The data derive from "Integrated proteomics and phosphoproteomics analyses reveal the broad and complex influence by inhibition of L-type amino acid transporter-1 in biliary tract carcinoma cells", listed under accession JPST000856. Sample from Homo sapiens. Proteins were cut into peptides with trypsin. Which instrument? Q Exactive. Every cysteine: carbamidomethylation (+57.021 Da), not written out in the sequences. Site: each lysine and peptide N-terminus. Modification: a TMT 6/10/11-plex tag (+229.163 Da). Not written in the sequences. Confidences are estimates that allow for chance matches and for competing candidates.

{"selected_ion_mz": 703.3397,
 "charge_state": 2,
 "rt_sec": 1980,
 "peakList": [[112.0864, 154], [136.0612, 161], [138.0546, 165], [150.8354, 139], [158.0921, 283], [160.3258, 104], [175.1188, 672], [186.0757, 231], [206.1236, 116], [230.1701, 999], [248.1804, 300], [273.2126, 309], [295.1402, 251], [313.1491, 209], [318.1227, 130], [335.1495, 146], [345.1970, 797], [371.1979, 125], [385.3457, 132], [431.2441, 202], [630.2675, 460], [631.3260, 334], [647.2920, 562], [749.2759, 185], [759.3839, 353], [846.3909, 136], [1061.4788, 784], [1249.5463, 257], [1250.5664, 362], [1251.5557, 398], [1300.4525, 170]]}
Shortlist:
1) N(deam)SQAQPSQCR (99%)
Mods: deamidation on N1
Chemical formula: C52[13C]4H93N18[15N]O21S
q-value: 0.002
Protein match: Methionyl-tRNA formyltransferase, mitochondrial (MTFMT, Q96DP5)
Protein's organism: Homo sapiens
Precursor neutral mass: 1404.665 Da
Order taken from the database: S2-Q3, P6-Q8
Peak identities:
112.09: imm(R-NH3)
158.09: y1-NH3+
175.12: y1+
230.17: whole tag
295.14: internal QPS-H2O
313.15: internal QPS
318.12: y2-NH3+
335.15: y2+
345.20: b1+
630.27: y5-NH3+
631.33: b4+
647.29: y5+
759.38: b5+
846.39: y7+
1061.48: y9+